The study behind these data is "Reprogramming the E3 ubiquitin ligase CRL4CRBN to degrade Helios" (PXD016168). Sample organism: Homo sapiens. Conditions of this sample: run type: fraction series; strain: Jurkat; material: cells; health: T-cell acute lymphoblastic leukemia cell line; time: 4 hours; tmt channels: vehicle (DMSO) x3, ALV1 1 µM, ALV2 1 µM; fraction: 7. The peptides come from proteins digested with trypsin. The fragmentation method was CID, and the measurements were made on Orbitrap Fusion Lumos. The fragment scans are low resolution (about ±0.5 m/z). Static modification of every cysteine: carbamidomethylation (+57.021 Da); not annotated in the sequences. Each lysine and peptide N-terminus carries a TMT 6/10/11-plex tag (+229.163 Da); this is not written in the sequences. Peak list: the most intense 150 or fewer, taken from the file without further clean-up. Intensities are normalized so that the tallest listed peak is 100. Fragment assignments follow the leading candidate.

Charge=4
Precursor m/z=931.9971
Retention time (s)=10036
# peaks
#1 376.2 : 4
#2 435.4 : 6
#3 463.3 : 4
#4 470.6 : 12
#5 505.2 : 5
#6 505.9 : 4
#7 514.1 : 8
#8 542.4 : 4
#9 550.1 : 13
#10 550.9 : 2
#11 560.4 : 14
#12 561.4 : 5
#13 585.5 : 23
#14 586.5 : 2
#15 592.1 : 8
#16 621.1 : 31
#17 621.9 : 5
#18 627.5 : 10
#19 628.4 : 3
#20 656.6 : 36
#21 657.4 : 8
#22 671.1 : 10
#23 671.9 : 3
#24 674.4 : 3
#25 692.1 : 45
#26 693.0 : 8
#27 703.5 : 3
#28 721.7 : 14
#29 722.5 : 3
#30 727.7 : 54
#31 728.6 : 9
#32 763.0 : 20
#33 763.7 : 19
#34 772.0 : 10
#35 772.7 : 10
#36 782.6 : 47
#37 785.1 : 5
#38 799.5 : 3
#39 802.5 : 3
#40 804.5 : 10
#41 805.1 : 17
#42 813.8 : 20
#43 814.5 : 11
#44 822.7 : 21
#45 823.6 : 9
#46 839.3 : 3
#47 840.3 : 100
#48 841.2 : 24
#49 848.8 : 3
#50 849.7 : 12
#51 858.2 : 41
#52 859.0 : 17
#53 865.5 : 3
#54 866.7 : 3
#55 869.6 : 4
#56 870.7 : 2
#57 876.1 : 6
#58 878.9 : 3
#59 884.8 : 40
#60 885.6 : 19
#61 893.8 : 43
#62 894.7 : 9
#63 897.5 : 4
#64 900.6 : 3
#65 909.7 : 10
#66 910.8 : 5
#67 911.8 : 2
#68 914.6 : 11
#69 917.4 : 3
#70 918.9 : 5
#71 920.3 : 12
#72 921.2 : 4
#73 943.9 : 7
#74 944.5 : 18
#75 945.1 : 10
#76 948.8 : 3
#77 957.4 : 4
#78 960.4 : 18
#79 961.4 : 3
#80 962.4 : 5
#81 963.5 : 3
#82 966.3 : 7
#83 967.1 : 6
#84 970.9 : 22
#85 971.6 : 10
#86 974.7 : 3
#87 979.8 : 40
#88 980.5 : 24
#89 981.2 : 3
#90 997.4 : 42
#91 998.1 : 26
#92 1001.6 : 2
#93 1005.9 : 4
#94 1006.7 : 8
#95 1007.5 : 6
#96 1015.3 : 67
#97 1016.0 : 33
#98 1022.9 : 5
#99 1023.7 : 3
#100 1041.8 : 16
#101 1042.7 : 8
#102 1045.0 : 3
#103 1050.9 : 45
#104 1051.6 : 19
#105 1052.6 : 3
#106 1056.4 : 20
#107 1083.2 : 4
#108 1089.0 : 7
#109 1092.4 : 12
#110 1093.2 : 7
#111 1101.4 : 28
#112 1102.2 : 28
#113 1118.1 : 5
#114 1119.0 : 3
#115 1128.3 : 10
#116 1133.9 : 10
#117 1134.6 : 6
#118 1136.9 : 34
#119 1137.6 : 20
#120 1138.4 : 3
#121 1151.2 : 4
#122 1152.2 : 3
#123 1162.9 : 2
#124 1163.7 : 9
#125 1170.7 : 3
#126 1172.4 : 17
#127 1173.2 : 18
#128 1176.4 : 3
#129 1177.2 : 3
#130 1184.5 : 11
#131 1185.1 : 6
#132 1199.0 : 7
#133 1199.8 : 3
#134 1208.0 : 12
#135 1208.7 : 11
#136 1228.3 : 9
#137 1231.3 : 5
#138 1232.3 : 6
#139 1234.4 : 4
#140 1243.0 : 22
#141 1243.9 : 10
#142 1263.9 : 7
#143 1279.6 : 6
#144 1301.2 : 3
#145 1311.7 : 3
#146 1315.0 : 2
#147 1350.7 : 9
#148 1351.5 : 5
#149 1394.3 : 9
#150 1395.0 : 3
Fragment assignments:
| m/z | ion |
|---|---|
| 376.2 | y1 +K |
| 463.3 | y2 +S |
| 560.4 | y3 +P |
| 674.4 | y4 +N |
| 802.5 | y5 +Q |
| 592.1 | y9++ |
| 627.5 | y10++ +A |
| 772.0 | y13++ +TTS |
| 858.2 | y15++ +AT |
| 979.8 | y18++ +ATA |
| 1015.3 | y19++ +A |
| 1050.9 | y20++ +A |
| 1101.4 | y21++ +T |
| 1136.9 | y22++ +A |
| 1172.4 | y23++ +A |
| 1208.0 | y24++ +A |
| 1243.0 | y25++ +A |
| 869.6 | b6 |
| 1311.7 | b12 |
| 884.8 | b18++ |
| 920.3 | b19++ +A |
| 997.4 | b21-H2O++ |
| 1041.8 | b22++ or y20-H2O++ |
| 1092.4 | b23++ or y21-H2O++ |
| 561.4 | y3 isotope |
| 870.7 | b6 isotope |
Candidate peptides:
#1 LAQQQASAAAAAAAATAAATAATTTSAGVSHQNPSK	almost certain
PTMs: only the fixed ones; Error: +1.3 ppm; Share of listed intensity explained: 27%; Backbone bonds with an ion: 19 of 35; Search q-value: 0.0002; Source protein: F-box-like/WD repeat-containing protein TBL1X (TBL1X, O60907); Location: 154-189